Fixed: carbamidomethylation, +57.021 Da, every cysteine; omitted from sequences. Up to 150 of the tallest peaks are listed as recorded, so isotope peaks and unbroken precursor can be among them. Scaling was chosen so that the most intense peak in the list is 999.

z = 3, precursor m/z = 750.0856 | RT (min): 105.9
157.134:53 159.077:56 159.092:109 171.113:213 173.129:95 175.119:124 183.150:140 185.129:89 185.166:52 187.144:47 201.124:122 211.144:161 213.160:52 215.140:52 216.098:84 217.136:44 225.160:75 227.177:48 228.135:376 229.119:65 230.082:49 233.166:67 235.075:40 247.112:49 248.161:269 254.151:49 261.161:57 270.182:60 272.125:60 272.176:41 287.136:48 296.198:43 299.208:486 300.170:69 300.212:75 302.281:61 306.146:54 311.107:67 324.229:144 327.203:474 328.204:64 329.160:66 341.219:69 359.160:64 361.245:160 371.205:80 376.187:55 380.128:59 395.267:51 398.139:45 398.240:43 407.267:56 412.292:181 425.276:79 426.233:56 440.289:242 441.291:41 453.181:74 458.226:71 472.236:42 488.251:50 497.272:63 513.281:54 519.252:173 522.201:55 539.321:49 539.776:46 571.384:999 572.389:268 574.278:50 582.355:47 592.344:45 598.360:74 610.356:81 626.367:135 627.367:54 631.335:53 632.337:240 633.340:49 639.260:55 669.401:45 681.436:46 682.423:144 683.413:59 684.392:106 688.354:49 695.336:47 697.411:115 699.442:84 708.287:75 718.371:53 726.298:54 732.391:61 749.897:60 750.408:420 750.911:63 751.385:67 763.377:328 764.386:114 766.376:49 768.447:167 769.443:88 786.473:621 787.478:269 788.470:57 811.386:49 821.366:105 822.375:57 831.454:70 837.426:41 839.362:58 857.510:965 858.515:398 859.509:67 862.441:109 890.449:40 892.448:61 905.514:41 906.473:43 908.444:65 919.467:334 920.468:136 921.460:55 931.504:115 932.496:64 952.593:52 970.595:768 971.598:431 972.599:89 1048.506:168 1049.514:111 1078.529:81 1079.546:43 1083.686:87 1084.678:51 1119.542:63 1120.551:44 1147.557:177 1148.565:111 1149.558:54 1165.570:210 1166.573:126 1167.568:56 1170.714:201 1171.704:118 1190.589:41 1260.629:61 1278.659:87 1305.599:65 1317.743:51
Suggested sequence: GLGVIWAAYM(+15.99)SLLASQPLLTK [0.99]
Mods: oxidation on M10
Elemental formula: C105H170N24O28S
Calculated monoisotopic mass: 2247.2337 Da
Mass error: +0.6 ppm
Explained intensity: 64%
Bonds covered: 17 of 20
Source protein: Uncharacterized protein (Esi_0073_0139, D7G6E5)
Position in protein: 122-142
Protein's organism: Ectocarpus siliculosus
Neutral mass: 2247.235 Da
Residues the ladder does not order: G1-L2, P17-L18, T20-K21
Fragment annotation:
157.13 → int. LA-CO
159.08 → int. AS
159.09 → immonium W
171.11 → b2
173.13 → int. SL-CO
183.15 → int. PL-CO
185.13 → int. LA
185.17 → int. VI-CO
187.14 → int. LT-CO
201.12 → int. SL
211.14 → int. PL
213.16 → int. VI
215.14 → int. LT
216.10 → int. SQ
227.18 → int. LL
228.14 → b3
235.08 → int. M(+15.99)S
248.16 → y2
270.18 → int. LGV
272.18 → int. IW-CO
287.14 → int. ASQ
299.21 → a4
300.17 → int. IW
300.21 → a4 13C
306.15 → int. AAY
311.11 → int. YM(+15.99)
324.23 → int. PLL
327.20 → b4
328.20 → b4 13C
329.16 → int. WAA
341.22 → y6-H2O++
361.25 → y3
380.13 → int. YM(+15.99)S-H2O
398.14 → int. YM(+15.99)S
412.29 → a5
425.28 → int. PLLT
426.23 → int. SQPL
440.29 → b5
441.29 → b5 13C
453.18 → int. AAYM(+15.99)
571.38 → y5
572.39 → y5 13C
626.37 → b6
627.37 → b6 13C
681.44 → y6-H2O
697.41 → b7
699.44 → y6
732.39 → y13-NH3++
768.45 → b8
769.44 → b8 13C
786.47 → y7
787.48 → y7 13C
857.51 → y8
858.52 → y8 13C
931.50 → b9
952.59 → y9-H2O
970.60 → y9
971.60 → y9 13C
972.60 → y9 13C2
1083.69 → y10
1147.56 → b11-H2O
1148.57 → b11-H2O 13C
1149.56 → b11-H2O 13C2
1165.57 → b11
1166.57 → b11 13C
1167.57 → b11 13C2
1170.71 → y11
1278.66 → b12
1317.74 → y12

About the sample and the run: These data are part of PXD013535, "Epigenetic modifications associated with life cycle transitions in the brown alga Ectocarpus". The sample was obtained from Ectocarpus siliculosus. The sample: strain: Ec32; material: histones from isolated nuclei; extract: acid-extracted histones, SDS-PAGE gel band, protease digest. Digest: trypsin. Run on Q Exactive HF-X, fragmented with HCD.